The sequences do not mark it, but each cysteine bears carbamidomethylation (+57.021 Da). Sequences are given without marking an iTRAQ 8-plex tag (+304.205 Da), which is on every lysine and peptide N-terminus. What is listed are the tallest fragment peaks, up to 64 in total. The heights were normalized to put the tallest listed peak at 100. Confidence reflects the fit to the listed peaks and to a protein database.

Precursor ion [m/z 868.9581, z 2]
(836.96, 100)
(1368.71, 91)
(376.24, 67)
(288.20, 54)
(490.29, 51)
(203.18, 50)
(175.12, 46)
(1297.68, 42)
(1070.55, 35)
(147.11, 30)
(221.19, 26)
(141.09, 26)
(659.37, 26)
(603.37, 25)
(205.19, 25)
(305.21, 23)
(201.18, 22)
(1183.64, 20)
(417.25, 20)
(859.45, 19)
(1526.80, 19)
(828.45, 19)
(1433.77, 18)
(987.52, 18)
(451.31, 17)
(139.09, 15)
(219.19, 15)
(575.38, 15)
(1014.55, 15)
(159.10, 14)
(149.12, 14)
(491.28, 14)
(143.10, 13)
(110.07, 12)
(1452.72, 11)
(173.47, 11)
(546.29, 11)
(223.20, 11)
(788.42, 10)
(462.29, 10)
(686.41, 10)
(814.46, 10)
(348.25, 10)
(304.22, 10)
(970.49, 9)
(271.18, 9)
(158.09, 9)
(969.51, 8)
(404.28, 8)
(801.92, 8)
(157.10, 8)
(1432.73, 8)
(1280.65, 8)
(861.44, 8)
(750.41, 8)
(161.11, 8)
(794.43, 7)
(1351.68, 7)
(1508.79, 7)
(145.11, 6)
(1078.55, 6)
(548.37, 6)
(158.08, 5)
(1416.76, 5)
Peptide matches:
1. ANLM[Oxidation]QAEIEELR (99%)
Formula: C66[13C]7H125N20[15N]O25S
Mass error: -3.7 ppm
Share of listed intensity explained: 52%
Backbone bonds with an ion: 11 of 11
Order not fixed by the main ion series: none
Peak labels:
836.96,precursor-CH4SO++
376.24,b1+
288.20,y2+
490.29,b2+
175.12,y1+
1297.68,y11-CH4SO+
1070.55,y9-CH4SO+
659.37,y5+
603.37,b3+
1183.64,y10-CH4SO+
417.25,y3+
859.45,y7+
987.52,y8+
575.38,a3+
1014.55,b7-CH4SO+
546.29,y4+
788.42,y6+
462.29,a2+
686.41,b4-CH4SO+
348.25,a1+
970.49,y8-NH3+
271.18,y2-NH3+
158.09,y1-NH3+
969.51,y8-H2O+
861.44,b5-NH3+
750.41,b4+
1078.55,b7+

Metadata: Sample: Sus scrofa domesticus. Conditions of this sample: run type: fraction series; strain: Duroc x Landrace x Large White crossbred; material: longissimus dorsi skeletal muscle; multiplexed diets: control (1.31% lysine), lysine deficiency (0.83% lysine), lysine rescue, pooled reference; fraction: 10. The peptides result from digestion with trypsin. Spectra from Orbitrap Fusion, fragmentation method HCD.